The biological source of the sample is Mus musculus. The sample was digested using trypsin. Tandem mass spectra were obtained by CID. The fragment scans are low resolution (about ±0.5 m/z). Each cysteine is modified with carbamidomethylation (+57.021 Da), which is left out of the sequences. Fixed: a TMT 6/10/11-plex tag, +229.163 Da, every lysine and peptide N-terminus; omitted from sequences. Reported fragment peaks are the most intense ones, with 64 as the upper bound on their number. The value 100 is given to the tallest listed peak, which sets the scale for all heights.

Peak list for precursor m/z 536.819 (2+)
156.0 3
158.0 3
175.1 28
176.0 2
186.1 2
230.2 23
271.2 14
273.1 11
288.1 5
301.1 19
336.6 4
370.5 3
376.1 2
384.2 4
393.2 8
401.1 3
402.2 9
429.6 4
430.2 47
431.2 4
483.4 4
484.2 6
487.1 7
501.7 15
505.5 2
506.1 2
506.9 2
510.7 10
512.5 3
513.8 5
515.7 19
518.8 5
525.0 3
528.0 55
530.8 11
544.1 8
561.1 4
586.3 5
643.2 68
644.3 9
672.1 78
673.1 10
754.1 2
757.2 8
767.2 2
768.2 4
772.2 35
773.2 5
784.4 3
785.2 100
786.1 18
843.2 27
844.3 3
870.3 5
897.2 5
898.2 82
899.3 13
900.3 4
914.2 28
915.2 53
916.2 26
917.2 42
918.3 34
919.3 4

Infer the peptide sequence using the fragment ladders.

Precursor (2+) at m/z 536.819: neutral mass 1071.623 Da.

Start at 19.018 (water plus a proton) and follow the y series from the C-terminus:
y1 175.1: +156.1 = R
y2 288.1: +113.0 = L/I
y3 401.1: +113.0 = L/I
y5 586.3: +185.2 = a gap that fits A + N, or G + Q (order open)
y6 643.2: +56.9 = G
y7 772.2: +129.0 = E
MH+ exceeds the last y ion by 300.4, corresponding to A with the terminal +229.16

For the b series, read from the N-terminus and start from a proton (1.007):
b1 301.1: +300.1 = A with the terminal +229.16
b2 430.2: +129.1 = E
b3 487.1: +56.9 = G
b4 544.1: +57.0 = G
b5 672.1: +128.0 = Q
b6 785.2: +113.1 = L/I
b7 898.2: +113.0 = L/I
Last b ion to MH+ minus water: 156.4 = R

Match = AEGGQILR, mass (calc.) = 1071.624 Da. Caveat: nothing in these steps tells L from I.

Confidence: very high, 99%
Peak identities: 175.1 y1, 273.1 a1, 288.1 y2, 301.1 b1, 401.1 y3, 402.2 a2, 430.2 b2, 431.2 b2 13C, 487.1 b3, 528.0 parent-18^2+, 544.1 b4, 586.3 y5, 643.2 y6, 644.3 y6 13C, 672.1 b5, 673.1 b5 13C, 754.1 y7-18, 767.2 b6-18, 768.2 b6-17, 772.2 y7, 773.2 y7 13C, 785.2 b6, 786.1 b6 13C, 898.2 b7, 899.3 b7 13C